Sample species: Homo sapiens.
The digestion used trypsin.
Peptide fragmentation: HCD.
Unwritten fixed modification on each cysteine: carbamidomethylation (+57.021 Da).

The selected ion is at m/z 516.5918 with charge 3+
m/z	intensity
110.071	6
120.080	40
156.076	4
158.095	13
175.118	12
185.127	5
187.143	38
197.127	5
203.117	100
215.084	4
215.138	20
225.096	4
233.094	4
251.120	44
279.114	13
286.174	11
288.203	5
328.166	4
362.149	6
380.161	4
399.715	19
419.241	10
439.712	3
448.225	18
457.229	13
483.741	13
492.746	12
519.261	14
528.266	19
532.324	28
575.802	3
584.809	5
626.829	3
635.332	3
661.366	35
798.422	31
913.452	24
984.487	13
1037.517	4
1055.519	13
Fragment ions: imm. H = 110.071, imm. F = 120.080, y1 = 175.118, int LA = 185.127, int TL-CO = 187.143, int TL-H2O = 197.127, int MT-H2O = 215.084, int TL = 215.138, int MT = 233.094, a2 = 251.120, b2 = 279.114, int TLA = 286.174, y2 = 288.203, b3-H2O = 362.149, b3 = 380.161, y6²⁺ = 399.715, y3 = 419.241, y7-H2O²⁺ = 448.225, y7²⁺ = 457.229, y8-H2O²⁺ = 483.741, y8²⁺ = 492.746, y9-H2O²⁺ = 519.261, y9²⁺ = 528.266, y4 = 532.324, y10-H2O²⁺ = 575.802, y10²⁺ = 584.809, y11²⁺ = 635.332, y5 = 661.366, y6 = 798.422, y7 = 913.452, y8 = 984.487, y9-H2O = 1037.517, y9 = 1055.519
Match: FMTLAAN[+0.9840]HELMLR
ID confidence: 99%
Chemical formula: C68H110N18O19S2
Monoisotopic mass: 1546.7636 Da
Matched intensity: 79%
Cleavages seen: 11 of 12
Species: Homo sapiens
Neutral mass: 1546.754 Da
Order taken from the database: F1-M2